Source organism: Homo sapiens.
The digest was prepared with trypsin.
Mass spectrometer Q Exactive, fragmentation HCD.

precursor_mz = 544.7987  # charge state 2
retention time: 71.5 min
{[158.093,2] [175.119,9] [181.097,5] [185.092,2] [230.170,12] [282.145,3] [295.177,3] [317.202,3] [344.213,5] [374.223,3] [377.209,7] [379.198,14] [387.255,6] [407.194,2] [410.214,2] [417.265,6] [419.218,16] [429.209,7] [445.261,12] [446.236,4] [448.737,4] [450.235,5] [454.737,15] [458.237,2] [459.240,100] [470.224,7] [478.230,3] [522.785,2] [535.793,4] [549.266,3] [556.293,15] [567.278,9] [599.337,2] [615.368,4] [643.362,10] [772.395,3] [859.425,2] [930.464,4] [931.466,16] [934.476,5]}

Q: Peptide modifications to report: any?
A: Yes, as follows: a TMT 6/10/11-plex tag on the N-terminus.

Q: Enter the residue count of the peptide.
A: 9 residues.

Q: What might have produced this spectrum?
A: (tmt)-SGAPTPSSR
Match confidence: secure, 99%

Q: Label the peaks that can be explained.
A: {"158.093": "y1-NH3", "175.119": "y1", "230.170": "tag ion", "317.202": "b1", "374.223": "b2", "417.265": "a3", "429.209": "y4-NH3", "445.261": "b3", "446.236": "y4", "535.793": "precursor-H2O^2", "615.368": "a5", "643.362": "b5", "772.395": "y8"}

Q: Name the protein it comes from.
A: Isoform 3 of Sorbin and SH3 domain-containing protein 2 (SORBS2, O94875-3), residues 265 to 273; the same sequence is also encoded elsewhere (other genes: 2).

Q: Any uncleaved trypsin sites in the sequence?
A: None.